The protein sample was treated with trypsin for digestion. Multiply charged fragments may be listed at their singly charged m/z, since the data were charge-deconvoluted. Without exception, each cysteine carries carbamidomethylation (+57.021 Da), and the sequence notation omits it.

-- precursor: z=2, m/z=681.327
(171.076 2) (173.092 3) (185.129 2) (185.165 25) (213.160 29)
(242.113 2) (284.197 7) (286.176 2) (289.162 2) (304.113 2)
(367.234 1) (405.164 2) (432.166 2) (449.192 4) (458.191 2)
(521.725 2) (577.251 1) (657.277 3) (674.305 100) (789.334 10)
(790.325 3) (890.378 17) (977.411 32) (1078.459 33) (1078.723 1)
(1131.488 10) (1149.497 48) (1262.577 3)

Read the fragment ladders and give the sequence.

Taking the precursor at m/z 681.327 with its charge of 2+, we get a neutral mass of 1360.639 Da.

y ladder, read from the C-terminal end, beginning with water plus a proton (19.018):
y? 289.162: +270.144 = a gap that fits N + R (order open)
y? 449.192: +160.030 = C(+57.02)
y? 577.251: +128.059 = Q
y? 674.305: +97.054 = P
y? 789.334: +115.029 = D
y? 890.378: +101.044 = T
y? 977.411: +87.033 = S
y? 1078.459: +101.048 = T
y? 1149.497: +71.038 = A
y? 1262.577: +113.080 = L/I
MH+ minus the last y ion: 99.07 = V

Start at 1.007 (a proton) and follow the b series from the N-terminus:
b2 213.160: +212.153 = a gap that fits L/I + V (order open)
b3 284.197: +71.037 = A

Result: VLATSTDPQC<270.144>, incomplete where a mass is shown. I and L are not distinguished.

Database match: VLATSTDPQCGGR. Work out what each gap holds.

The gap of 270.144 is GGR, calculated 270.144.
Calculated mass 1360.641 Da; observed 1360.639 Da.

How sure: 99%
Peak assignments: 173.092 (internal-AT); 185.129 (internal-LA); 185.165 (a2); 213.160 (b2); 284.197 (b3); 286.176 (internal-LAT); 289.162 (y3); 304.113 (internal-STD); 367.234 (b4-18); 405.164 (internal-TSTD); 432.166 (y4-17); 449.192 (y4); 577.251 (y5); 657.277 (y6-17); 674.305 (y6); 789.334 (y7); 890.378 (y8); 977.411 (y9); 1078.459 (y10); 1131.488 (y11-18); 1149.497 (y11); 1262.577 (y12)